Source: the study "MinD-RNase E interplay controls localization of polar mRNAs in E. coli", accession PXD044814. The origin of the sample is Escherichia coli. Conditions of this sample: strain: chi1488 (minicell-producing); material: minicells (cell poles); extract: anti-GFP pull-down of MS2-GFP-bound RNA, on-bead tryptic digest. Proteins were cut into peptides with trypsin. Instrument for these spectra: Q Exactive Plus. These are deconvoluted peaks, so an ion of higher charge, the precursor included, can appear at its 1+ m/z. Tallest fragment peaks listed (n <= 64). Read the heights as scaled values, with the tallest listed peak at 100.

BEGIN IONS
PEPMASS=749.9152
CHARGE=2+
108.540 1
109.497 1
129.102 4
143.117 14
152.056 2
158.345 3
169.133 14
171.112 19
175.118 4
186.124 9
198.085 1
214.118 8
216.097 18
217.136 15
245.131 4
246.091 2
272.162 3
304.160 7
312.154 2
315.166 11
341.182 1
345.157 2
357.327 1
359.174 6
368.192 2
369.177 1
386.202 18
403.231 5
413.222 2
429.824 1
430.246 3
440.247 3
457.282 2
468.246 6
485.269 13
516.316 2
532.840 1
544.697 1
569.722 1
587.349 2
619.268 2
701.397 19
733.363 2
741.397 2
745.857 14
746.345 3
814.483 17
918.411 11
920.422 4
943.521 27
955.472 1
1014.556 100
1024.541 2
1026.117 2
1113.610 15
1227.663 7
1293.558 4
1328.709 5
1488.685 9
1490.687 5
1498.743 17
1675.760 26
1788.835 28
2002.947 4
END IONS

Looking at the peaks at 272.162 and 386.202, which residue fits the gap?
gap=114.040; residue=asparagine (N); residue mass=114.043

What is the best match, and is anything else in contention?
AVTNVAELNALVER 99%

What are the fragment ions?
y9 1014.556; y8 943.521; y6 701.397; b2 171.112; TN internal 216.097; b4 386.202; y7 814.483; y10 1113.610; a2 143.117; b5 485.269; VTN internal 315.166; NV-CO internal 186.124; NV internal 214.118; y11 1227.663; y2 304.160; b5-NH3 468.246; y12 1328.709; y3 403.231; y1 175.118; b3 272.162; b4-H2O 368.192; y5 587.349; p-NH3^2 741.397; y4 516.316; b4-NH3 369.177; TN-H2O internal 198.085